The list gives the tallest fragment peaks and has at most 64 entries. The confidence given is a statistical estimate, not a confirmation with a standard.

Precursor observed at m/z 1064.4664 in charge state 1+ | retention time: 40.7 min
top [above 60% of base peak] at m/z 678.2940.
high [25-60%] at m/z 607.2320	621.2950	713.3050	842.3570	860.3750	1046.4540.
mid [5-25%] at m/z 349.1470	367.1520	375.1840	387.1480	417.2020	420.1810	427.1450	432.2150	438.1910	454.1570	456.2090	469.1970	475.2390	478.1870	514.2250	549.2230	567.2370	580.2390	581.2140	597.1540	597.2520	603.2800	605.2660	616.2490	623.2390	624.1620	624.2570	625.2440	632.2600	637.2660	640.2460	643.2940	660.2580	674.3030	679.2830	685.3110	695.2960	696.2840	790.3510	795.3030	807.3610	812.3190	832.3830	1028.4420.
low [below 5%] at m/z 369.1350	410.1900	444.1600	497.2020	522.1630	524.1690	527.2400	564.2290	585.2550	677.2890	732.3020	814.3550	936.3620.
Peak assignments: 621.2950: y5; 807.3610: y7; 387.1480: b3; 713.3050: b7; 860.3750: b8; 603.2800: y5-18; 427.1450: b4-17; 624.2570: b6-18; 625.2440: b6-17; 695.2960: b7-18; 696.2840: b7-17; 842.3570: b8-18; 685.3110: a7; 832.3830: a8; 1046.4540: parent-18
Assignment: QEEGPTAFW, 99%
PTMs: none; Share of listed intensity explained: 40%; Measured neutral mass: 1063.459 Da

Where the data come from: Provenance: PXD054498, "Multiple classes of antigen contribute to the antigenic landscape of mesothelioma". The sample originates from Homo sapiens. The spectra come from peptides that were not subjected to protease digestion. Measured on Bruker Daltonics timsTOF series.